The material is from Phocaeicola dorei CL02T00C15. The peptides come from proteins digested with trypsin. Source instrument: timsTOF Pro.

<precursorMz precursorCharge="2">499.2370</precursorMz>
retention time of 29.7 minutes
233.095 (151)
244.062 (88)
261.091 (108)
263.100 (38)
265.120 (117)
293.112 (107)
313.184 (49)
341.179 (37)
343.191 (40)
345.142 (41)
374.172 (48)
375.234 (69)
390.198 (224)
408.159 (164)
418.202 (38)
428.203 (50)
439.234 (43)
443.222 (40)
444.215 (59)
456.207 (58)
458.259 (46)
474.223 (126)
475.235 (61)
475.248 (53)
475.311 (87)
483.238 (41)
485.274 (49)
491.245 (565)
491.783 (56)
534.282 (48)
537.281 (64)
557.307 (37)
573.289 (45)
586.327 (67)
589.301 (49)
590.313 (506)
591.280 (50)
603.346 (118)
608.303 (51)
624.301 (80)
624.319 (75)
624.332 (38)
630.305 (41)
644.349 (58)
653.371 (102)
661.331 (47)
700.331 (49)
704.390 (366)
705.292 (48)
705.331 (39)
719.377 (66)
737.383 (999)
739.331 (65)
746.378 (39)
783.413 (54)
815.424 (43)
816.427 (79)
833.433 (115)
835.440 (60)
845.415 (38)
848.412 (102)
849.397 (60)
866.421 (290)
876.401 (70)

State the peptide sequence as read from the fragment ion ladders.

With m/z 499.2370 and charge 2+, the precursor has a neutral mass of 996.459 Da.

y ladder as read from the C-terminus, with water plus a proton (19.018) as the base:
y ion 390.198: +371.180 = unidentified residues
y ion 491.245: +101.047 = T
y ion 590.313: +99.068 = V
y ion 737.383: +147.070 = F
y ion 866.421: +129.038 = E
Subtract the last y ion from the whole peptide (MH+): 131.05 = M

The b-ion series, read from the N-terminus, with a start of 1.007 (one proton):
b2 261.091: +260.084 = a gap, perhaps E + M
b3 408.159: +147.068 = F

Result: MEFVT{371.180}, incomplete where a mass is shown.

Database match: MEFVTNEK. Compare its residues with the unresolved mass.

371.180 Da is NEK, whose residues add up to 371.180.
Its calculated mass is 996.459 Da, and the precursor gives 996.459.

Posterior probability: 99%
Fragment matches:
- a2, 233.095
- b2, 261.091
- int. TNE, 345.142
- y3, 390.198
- b3, 408.159
- y4-NH3, 474.223
- y4, 491.245
- y5-NH3, 573.289
- y5, 590.313
- b6-NH3, 705.292
- y6-H2O, 719.377
- y6, 737.383
- y7-H2O, 848.412
- y7-NH3, 849.397
- y7, 866.421